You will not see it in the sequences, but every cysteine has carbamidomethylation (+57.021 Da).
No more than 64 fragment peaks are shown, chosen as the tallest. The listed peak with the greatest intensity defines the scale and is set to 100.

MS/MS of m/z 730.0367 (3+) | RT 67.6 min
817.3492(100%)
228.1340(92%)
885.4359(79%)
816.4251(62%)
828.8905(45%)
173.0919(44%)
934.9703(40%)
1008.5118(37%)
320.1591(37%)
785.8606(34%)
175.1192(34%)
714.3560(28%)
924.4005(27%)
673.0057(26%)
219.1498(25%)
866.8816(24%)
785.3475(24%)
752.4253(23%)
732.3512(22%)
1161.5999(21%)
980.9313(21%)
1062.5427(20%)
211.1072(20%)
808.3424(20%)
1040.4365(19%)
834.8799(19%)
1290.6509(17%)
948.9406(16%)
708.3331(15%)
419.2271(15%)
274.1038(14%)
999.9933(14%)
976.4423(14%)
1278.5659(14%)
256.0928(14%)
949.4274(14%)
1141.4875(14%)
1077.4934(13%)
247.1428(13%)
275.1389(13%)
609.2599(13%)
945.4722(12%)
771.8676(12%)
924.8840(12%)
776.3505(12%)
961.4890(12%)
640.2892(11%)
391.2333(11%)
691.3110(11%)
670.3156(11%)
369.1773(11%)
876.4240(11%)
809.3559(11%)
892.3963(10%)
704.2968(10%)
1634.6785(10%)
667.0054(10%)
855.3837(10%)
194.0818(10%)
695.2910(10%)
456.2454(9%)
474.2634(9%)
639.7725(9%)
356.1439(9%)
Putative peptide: TAFVLNDHEVTTKEEALDR
Estimated confidence: 99%
Modifications: none; Calculated monoisotopic mass: 2187.0808 Da; Mass error: +3.4 ppm; Share of listed intensity explained: 36%; Bonds covered: 13 of 18; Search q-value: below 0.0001; Protein: Adenine deaminase (ade, A0ABM5LVW2); Protein positions: 214-232; Residues the ladder does not order: T1-A2, T12-K13, A16-D18
Interpreted peaks:
817.3492(100%) "?"
228.1340(92%) "?"
885.4359(79%) "y15++"
816.4251(62%) "?"
828.8905(45%) "y14++"
173.0919(44%) "b2"
934.9703(40%) "y16++"
1008.5118(37%) "y17++"
320.1591(37%) "b3"
785.8606(34%) "?"
175.1192(34%) "y1"
714.3560(28%) "y12++"
924.4005(27%) "?"
673.0057(26%) "?"
219.1498(25%) "?"
866.8816(24%) "?"
785.3475(24%) "?"
752.4253(23%) "?"
732.3512(22%) "y6"
1161.5999(21%) "y10"
980.9313(21%) "?"
1062.5427(20%) "y9"
211.1072(20%) "?"
808.3424(20%) "?"
1040.4365(19%) "?"
834.8799(19%) "?"
1290.6509(17%) "y11"
948.9406(16%) "?"
708.3331(15%) "?"
419.2271(15%) "b4"
274.1038(14%) "?"
999.9933(14%) "y17-NH3++"
976.4423(14%) "?"
1278.5659(14%) "?"
256.0928(14%) "?"
949.4274(14%) "?"
1141.4875(14%) "?"
1077.4934(13%) "?"
247.1428(13%) "?"
275.1389(13%) "?"
609.2599(13%) "?"
945.4722(12%) "?"
771.8676(12%) "y13++"
924.8840(12%) "?"
776.3505(12%) "?"
961.4890(12%) "y8"
640.2892(11%) "?"
391.2333(11%) "a4"
691.3110(11%) "?"
670.3156(11%) "?"
369.1773(11%) "?"
876.4240(11%) "y15-H2O++"
809.3559(11%) "?"
892.3963(10%) "?"
704.2968(10%) "?"
1634.6785(10%) "?"
667.0054(10%) "?"
855.3837(10%) "?"
194.0818(10%) "?"
695.2910(10%) "?"
456.2454(9%) "?"
474.2634(9%) "y4"
639.7725(9%) "?"
356.1439(9%) "?"

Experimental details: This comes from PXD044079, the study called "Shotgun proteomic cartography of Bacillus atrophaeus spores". The specimen is from Bacillus atrophaeus ATCC 9372. Recorded for this sample: strain: ATCC 9372; material: spores; extract: SDS-PAGE single band, trypsin digest. Proteolysis was carried out with trypsin. Acquisition was done on Q Exactive HF.